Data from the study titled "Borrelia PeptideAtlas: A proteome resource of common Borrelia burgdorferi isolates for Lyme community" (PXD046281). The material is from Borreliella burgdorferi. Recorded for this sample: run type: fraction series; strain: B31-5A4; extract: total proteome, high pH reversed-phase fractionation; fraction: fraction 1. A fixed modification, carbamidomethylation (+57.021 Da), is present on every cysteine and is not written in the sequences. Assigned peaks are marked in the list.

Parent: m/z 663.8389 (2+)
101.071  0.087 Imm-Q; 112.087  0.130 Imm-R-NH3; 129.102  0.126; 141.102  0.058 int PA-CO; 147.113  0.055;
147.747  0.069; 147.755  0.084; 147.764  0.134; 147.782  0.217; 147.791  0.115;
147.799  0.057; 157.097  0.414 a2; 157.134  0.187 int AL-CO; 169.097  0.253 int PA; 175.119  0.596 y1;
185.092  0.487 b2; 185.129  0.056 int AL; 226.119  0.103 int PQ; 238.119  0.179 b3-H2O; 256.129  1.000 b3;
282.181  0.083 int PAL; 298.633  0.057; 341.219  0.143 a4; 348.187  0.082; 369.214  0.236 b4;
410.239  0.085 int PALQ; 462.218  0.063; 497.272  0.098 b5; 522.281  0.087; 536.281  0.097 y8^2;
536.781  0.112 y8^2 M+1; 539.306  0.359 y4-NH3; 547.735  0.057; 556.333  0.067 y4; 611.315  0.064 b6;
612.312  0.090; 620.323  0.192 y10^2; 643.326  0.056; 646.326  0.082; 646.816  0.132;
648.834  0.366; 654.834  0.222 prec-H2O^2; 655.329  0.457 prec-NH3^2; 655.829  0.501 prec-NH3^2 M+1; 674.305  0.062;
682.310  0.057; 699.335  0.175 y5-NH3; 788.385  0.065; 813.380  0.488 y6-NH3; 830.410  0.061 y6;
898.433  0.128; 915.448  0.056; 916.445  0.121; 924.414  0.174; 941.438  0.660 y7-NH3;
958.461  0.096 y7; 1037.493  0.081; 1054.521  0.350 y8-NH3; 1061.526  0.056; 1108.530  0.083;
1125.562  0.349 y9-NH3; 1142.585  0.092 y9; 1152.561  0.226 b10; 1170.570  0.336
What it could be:
  SPALQNCPQRR (confident, 99%)
PTMs: only the fixed ones | Theoretical neutral mass: 1325.6623 Da | Matched intensity: 74% | Backbone bonds with an ion: 8 of 10 | Measured neutral mass: 1325.663 Da